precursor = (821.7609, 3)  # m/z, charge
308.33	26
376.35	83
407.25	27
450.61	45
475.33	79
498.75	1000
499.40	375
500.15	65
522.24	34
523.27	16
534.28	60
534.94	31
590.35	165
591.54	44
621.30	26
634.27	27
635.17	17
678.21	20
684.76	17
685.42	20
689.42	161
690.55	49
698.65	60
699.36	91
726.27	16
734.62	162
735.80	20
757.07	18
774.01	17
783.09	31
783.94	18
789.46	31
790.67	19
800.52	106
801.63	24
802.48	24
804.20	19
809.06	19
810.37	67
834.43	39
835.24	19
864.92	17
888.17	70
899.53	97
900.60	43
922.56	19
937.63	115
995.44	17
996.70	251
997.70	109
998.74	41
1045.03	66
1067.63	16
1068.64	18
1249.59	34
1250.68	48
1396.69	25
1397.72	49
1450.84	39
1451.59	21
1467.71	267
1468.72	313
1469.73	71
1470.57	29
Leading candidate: YGIDATNVGDEGGFAPPIVDVK[+229.1629] (99%)
Modifications: a TMT 6/10/11-plex tag on K22
Elemental formula: C108[13C]4H172N25[15N]O36
Precursor error: +3.1 ppm
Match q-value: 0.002
From protein: phosphopyruvate hydratase (PAPYR_1396, A0SNX4)
Species: Paratrimastix pyriformis
Neutral mass: 2462.261 Da
Ion assignments:
mz,ion
376.35,y1
475.33,y2
498.75,y7++
534.28,y8++
590.35,y3
591.54,y3 isotope
621.30,b6
689.42,y4
690.55,y4 isotope
734.62,b15++
834.43,b8
835.24,b8 isotope
899.53,y6
900.60,y6 isotope
937.63,b19++
996.70,y7
997.70,y7 isotope
1067.63,y8
1249.59,b13
1396.69,b14
1467.71,b15

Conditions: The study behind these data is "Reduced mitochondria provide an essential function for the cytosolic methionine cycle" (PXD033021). Species: Paratrimastix pyriformis. Recorded for this sample: material: cells; tmt channels: differential centrifugation subcellular fractions (LOPIT). Cleaved with trypsin. Instrument: Orbitrap Fusion, CID. Fragment m/z values are accurate only to about 0.5.